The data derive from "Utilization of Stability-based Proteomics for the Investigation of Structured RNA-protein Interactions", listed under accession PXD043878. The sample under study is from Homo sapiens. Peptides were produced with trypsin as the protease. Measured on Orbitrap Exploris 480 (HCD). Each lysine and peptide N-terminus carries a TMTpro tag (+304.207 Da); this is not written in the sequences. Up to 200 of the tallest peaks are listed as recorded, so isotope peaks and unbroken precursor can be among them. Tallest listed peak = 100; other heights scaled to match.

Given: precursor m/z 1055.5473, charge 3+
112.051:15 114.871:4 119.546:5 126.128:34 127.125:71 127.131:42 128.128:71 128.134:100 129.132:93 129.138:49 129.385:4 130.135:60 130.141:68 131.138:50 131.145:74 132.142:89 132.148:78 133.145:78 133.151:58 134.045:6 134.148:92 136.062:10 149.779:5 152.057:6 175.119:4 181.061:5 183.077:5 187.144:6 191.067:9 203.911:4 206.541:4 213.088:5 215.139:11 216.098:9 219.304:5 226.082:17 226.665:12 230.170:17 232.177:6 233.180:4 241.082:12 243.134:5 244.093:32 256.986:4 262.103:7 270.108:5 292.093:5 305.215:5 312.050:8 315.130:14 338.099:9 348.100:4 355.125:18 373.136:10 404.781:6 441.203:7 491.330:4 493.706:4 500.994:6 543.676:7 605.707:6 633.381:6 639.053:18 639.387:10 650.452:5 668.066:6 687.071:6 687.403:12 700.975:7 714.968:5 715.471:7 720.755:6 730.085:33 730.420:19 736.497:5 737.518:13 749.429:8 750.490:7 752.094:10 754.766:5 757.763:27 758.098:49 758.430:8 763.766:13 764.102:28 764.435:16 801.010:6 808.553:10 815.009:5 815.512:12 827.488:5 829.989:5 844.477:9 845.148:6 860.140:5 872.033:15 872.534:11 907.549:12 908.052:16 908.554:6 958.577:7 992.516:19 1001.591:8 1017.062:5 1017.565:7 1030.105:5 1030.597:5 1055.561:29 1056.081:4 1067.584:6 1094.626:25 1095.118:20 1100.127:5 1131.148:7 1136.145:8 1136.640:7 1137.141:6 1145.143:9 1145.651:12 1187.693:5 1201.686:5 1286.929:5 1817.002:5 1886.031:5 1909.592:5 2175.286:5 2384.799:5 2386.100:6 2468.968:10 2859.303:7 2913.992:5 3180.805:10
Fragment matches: 128.134 -> reporter; 129.132 -> reporter; 134.148 -> reporter; 132.142 -> reporter; 132.148 -> reporter; 133.145 -> reporter; 131.145 -> reporter; 128.128 -> reporter; 127.125 -> reporter; 130.141 -> reporter; 130.135 -> reporter; 133.151 -> reporter; 131.138 -> reporter; 129.138 -> reporter; 127.131 -> reporter; 126.128 -> reporter; 244.093 -> y3-H2O+; 1094.626 -> b13++; 1095.118 -> b13++ M+1; 908.052 -> b9++ M+1; 872.033 -> b8++; 315.130 -> int(AEN); 737.518 -> b1+; 1145.651 -> b14++ M+1; 907.549 -> b9++; 872.534 -> b8++ M+1; 373.136 -> y4-H2O+; 808.553 -> b2+; 191.067 -> y2+; 1145.143 -> b14++; 1001.591 -> b11++; 1136.145 -> b14-H2O++; 262.103 -> y3+; 750.490 -> b6++; 715.471 -> b5++ M+1; 1136.640 -> b14-H2O++ M+1; 404.781 -> b2++; 908.554 -> b9++ M+2; 1137.141 -> b14-H2O++ M+2; 714.968 -> b5++; 1030.105 -> b12++; 1201.686 -> b15++; 305.215 -> intact tag; 815.009 -> b7++
Best candidate: KASKTAENATSGETLEENEAGD
P(correct): 99%
Modifications: only the fixed ones
Chemical formula: C113[13C]21H221N29[15N]6O51
Monoisotopic mass: 3163.6302 Da
Precursor error: -3.2 ppm
Bonds covered: 14 of 21
From protein: Proliferation-associated protein 2G4 (PA2G4, Q9UQ80)
Location: 373-394